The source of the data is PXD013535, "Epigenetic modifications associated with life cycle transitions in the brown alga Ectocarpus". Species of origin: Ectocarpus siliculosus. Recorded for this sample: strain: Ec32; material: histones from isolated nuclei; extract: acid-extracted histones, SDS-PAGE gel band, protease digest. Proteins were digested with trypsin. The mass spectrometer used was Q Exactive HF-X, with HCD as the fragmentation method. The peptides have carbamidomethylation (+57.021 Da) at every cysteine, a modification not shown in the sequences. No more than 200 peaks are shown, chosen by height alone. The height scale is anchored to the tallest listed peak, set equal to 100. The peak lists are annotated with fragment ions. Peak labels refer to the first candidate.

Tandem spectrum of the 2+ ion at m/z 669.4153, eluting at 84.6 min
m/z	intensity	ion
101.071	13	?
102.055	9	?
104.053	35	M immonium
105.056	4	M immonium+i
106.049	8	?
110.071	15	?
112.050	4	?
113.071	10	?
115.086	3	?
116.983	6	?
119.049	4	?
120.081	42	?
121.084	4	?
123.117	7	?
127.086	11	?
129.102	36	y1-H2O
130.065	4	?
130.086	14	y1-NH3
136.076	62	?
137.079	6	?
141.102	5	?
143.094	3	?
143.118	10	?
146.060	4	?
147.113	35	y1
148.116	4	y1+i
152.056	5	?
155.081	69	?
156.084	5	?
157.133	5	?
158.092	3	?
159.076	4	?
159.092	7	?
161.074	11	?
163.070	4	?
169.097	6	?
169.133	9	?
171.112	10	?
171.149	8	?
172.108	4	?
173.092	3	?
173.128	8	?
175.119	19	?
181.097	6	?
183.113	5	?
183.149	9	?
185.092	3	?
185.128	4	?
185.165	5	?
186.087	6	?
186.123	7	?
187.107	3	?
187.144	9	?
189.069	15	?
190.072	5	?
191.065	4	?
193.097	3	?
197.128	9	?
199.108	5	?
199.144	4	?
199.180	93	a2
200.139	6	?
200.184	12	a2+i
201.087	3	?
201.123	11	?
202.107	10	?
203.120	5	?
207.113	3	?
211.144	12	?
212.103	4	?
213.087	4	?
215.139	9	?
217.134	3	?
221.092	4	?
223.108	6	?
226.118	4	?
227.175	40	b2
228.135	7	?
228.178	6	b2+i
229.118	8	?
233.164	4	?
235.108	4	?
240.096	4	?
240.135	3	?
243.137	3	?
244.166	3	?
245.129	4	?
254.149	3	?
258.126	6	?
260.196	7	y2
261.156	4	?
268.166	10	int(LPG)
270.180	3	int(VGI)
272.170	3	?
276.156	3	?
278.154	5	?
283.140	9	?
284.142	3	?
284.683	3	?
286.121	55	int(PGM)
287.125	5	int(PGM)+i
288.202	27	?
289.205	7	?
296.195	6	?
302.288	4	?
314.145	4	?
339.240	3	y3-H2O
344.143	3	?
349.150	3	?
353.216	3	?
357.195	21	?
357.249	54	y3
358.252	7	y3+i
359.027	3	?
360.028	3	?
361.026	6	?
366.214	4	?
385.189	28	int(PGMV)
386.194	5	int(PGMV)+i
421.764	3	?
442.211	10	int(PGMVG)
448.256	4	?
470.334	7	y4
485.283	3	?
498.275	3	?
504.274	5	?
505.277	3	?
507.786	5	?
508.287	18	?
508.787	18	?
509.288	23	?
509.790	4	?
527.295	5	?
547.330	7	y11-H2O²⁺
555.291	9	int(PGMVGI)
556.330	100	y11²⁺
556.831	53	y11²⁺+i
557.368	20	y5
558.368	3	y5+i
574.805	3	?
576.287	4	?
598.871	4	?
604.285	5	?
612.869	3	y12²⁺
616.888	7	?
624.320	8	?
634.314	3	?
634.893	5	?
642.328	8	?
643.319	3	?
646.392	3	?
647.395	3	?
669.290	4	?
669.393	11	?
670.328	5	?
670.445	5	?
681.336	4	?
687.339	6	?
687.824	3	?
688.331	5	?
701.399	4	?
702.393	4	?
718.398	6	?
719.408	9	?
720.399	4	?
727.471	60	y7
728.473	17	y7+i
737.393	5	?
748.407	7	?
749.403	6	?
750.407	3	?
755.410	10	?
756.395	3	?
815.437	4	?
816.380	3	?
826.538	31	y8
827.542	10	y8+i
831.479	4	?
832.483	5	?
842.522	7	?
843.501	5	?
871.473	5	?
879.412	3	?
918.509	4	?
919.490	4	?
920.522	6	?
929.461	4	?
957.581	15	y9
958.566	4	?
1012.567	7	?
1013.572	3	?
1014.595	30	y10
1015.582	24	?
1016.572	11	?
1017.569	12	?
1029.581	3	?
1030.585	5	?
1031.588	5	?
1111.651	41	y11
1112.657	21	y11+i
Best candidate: ILPGMVGISLPLK, probability 0.99
Calculated mass: 1336.8152 Da | Intensity explained: 44% | Bond coverage: 11 of 12 | Protein's organism: Ectocarpus siliculosus | Precursor neutral mass: 1336.816 Da | Order not fixed by the main ion series: G7-I8